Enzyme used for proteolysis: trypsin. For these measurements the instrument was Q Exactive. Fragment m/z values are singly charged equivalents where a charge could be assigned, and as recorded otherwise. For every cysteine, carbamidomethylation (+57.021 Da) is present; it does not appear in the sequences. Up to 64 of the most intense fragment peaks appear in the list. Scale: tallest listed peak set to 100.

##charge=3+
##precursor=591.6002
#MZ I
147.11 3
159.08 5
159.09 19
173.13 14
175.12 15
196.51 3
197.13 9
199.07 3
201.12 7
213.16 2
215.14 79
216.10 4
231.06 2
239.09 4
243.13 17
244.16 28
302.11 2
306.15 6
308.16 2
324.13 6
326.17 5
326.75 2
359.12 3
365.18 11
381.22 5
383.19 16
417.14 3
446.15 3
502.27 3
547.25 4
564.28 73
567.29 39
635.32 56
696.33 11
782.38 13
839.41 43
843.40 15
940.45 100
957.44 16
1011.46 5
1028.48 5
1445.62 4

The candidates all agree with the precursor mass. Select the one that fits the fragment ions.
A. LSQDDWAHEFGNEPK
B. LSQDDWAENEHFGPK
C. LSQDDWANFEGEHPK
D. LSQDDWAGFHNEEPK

It's C: LSQDDWANFEGEHPK. The b and y ion matches total 5 for A, 5 for B, 9 for C and 5 for D.

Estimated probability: 0.99
Marked peaks:
y1+	147.11
imm W	159.09
a2+	173.13
b2+	201.12
y2+	244.16
int(GEH)	324.13
int(QDD)	359.12
y3+	381.22
int(DDW)	417.14
int(SQDD)	446.15
y5+	567.29
y6+	696.33
y7+	843.40
y8+	957.44
y9+	1028.48